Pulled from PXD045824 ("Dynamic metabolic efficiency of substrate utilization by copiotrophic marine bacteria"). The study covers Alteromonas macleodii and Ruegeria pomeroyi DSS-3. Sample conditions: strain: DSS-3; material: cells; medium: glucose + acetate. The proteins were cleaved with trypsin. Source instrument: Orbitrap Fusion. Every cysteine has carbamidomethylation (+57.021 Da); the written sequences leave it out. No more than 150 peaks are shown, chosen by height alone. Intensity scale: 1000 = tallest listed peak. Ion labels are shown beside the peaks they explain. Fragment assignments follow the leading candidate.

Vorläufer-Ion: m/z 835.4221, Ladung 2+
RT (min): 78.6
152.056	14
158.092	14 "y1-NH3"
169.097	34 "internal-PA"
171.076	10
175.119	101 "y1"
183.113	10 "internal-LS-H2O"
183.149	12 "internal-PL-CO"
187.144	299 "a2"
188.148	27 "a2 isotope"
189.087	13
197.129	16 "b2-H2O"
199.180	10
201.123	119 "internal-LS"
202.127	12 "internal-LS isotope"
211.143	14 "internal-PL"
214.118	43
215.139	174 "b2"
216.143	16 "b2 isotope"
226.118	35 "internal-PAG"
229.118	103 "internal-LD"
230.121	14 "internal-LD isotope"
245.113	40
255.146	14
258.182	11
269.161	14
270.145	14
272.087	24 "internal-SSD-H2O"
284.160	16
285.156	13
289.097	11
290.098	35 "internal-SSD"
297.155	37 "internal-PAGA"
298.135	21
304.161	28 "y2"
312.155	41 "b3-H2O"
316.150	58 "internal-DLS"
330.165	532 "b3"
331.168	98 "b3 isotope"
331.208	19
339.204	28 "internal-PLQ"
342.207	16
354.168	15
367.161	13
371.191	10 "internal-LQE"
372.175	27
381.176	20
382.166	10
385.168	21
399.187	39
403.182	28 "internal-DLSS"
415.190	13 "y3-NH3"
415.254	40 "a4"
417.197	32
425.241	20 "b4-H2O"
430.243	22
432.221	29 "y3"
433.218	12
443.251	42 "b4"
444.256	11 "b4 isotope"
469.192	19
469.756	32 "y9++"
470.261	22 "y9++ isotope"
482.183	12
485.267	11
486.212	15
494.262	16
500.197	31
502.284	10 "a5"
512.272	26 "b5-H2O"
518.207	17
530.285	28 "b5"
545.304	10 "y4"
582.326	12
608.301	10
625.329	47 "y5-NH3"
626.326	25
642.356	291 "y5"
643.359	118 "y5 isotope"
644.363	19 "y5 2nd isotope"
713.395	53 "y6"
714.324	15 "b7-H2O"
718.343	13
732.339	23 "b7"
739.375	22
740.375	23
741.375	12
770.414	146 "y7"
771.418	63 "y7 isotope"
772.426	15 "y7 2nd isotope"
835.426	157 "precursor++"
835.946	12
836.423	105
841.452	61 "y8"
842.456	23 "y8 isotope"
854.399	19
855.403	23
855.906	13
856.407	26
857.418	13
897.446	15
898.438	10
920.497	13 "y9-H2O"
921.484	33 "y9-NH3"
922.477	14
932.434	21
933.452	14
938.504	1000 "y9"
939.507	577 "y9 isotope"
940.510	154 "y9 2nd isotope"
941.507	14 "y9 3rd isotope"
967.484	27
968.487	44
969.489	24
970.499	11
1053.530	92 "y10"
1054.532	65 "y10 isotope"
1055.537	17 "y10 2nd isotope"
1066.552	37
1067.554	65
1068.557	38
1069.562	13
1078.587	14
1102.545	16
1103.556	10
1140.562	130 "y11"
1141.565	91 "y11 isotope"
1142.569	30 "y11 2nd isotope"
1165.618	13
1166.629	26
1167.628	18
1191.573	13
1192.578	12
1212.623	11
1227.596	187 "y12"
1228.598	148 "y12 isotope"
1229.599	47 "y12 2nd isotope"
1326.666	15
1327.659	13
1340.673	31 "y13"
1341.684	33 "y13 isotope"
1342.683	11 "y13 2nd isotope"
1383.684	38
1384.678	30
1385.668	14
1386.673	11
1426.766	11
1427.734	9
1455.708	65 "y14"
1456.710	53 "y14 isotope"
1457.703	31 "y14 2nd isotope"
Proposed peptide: TLDLSSDPAGAPLQER (0.99)
Modifications: none
Precursor mass error: -1.3 ppm
Backbone bonds with an ion: 14 of 15
Stretches of unproven order: T1-L2
Further peaks fit a co-eluting peptide: AAAAGCVVIDNSSLYR, charge 2, m/z 833.91; its peaks: 214.118 (b3), 285.156 (b4), 739.375 (y6), 854.399 (y7), 967.484 (y8), 1066.552 (y9), 1165.618 (y10)